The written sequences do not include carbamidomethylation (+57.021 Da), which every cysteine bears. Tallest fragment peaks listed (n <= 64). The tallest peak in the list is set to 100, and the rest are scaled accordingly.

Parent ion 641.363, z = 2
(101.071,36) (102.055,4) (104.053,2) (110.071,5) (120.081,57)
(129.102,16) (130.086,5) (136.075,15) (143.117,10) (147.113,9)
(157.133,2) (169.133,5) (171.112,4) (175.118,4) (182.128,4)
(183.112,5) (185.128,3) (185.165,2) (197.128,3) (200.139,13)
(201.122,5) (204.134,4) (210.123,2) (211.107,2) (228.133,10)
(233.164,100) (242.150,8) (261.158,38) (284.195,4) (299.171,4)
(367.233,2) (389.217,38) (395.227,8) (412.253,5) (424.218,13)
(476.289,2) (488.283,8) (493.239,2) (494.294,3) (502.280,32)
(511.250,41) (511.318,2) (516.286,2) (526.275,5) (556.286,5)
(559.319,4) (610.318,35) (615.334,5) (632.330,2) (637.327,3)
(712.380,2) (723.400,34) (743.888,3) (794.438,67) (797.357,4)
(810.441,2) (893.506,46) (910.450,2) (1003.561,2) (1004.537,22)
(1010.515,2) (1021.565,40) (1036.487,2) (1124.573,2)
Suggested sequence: FIQVALVSYGGK
Estimated probability: 99%
Intensity explained: 88%; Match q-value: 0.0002; Observed mass: 1280.711 Da; Order not fixed by the main ion series: F1-I2
Peak identities: immonium Q = 101.071, immonium F = 120.081, y1-H2O = 129.102, y1-NH3 = 130.086, immonium Y = 136.075, int VA-CO = 143.117, y1 = 147.113, int AL-CO = 157.133, int VA = 171.112, int AL = 185.128, int QV-CO = 200.139, y2 = 204.134, int QV = 228.133, a2 = 233.164, int IQ = 242.150, b2 = 261.158, int VAL = 284.195, int QVA = 299.171, b3 = 389.217, int IQVA = 412.253, y4 = 424.218, b4 = 488.283, y5-H2O = 493.239, y10-H2O^2 = 502.280, y5 = 511.250, b5 = 559.319, y6 = 610.318, y7 = 723.400, y8 = 794.438, y9 = 893.506, b9-H2O = 1003.561, b9-NH3 = 1004.537, b9 = 1021.565

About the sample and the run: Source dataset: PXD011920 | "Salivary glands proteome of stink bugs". The sample: material: salivary glands (mature females); extract: soluble protein, trypsin digest. Digested with trypsin. MS used: Q Exactive Plus.